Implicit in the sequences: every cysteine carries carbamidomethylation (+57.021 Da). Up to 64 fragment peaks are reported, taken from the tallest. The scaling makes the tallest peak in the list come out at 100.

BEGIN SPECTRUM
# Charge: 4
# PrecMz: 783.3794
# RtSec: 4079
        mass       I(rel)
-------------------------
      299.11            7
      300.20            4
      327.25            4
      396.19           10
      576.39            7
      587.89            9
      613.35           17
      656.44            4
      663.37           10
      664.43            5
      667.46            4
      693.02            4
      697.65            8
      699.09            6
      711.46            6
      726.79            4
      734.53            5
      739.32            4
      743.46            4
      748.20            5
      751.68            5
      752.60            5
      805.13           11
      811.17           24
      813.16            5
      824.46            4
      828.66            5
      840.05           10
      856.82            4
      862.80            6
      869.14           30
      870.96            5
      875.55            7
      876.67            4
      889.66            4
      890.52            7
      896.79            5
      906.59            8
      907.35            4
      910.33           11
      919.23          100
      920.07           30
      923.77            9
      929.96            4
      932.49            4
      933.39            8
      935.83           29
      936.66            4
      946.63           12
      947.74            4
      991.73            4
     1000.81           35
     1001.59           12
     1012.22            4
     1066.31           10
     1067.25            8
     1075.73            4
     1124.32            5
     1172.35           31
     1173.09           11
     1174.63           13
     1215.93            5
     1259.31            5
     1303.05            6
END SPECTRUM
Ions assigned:
m/z 576.39: y(4)
m/z 663.37: y(5) +S
m/z 875.55: y(7) +IV
m/z 946.63: y(8) +A
m/z 699.09: y(12)²⁺
m/z 813.16: y(14)²⁺ +EV
m/z 919.23: y(16)²⁺ +PD
m/z 613.35: y(16)³⁺
m/z 1000.81: y(17)²⁺ +Y
m/z 1066.31: y(18)²⁺ +M
m/z 1172.35: y(20)²⁺ +PD
m/z 1215.93: y(21)²⁺ +S
m/z 811.17: y(21)³⁺
m/z 1259.31: y(22)²⁺ +S
m/z 840.05: y(22)³⁺
m/z 869.14: y(23)³⁺ +S
m/z 935.83: y(25)³⁺ +SI
m/z 327.25: b(2) +YY
m/z 910.33: y(16)-H2O²⁺
m/z 396.19: b(3)-H2O or y(3)-NH3
m/z 664.43: y(5) M+1
m/z 876.67: y(7) M+1
m/z 947.74: y(8) M+1
Proposed sequence: YYSISSSPDMYPDEVHLTVAIVSYHTR
Match probability: 99%
Formula: C141H208N34O45S
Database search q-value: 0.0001
Observed mass: 3129.488 Da
Order taken from the database: S3-I4, P8-D9, P12-D13, E14-V15, H16-V19, I21-V22, Y24-R27

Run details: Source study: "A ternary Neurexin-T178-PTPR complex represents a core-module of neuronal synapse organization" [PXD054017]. The study covers Mus musculus and Rattus norvegicus. The peptides come from proteins digested with trypsin. MS/MS fragmentation: CID. MS2 resolution: low (0.5 m/z tolerance).